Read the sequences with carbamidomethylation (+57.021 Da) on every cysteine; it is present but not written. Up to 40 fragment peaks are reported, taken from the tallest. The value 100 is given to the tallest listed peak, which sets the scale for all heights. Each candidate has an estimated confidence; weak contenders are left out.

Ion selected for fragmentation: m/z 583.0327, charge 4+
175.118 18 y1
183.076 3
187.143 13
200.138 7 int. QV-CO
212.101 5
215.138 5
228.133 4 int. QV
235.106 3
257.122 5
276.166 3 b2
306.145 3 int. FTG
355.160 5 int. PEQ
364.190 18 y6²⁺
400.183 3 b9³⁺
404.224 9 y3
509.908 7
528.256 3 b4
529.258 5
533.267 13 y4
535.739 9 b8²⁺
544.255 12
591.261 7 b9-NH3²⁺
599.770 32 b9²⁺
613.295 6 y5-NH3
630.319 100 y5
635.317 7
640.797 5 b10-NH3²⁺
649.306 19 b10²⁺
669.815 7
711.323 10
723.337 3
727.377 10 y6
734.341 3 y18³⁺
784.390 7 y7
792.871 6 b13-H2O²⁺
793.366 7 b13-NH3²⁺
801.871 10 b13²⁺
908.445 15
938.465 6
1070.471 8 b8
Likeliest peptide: KFHDQYNHQVFTGPPEQTR (confident)
Modified residues: none
Calculated mass: 2328.1036 Da
Backbone bonds with an ion: 12 of 18
Source protein: PCI domain-containing protein (PHATRDRAFT_522, B7G7V4)
Position in protein: 578-596
Residues whose order the peaks leave open: H3-D4, Q5-H8, F11-T12, Q17-T18

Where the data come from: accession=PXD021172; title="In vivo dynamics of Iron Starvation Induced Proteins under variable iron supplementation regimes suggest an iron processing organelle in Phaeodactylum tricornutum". The sample was sourced from Phaeodactylum tricornutum. Sample conditions: material: cells. The peptides result from digestion with trypsin. Recorded on Q Exactive Plus.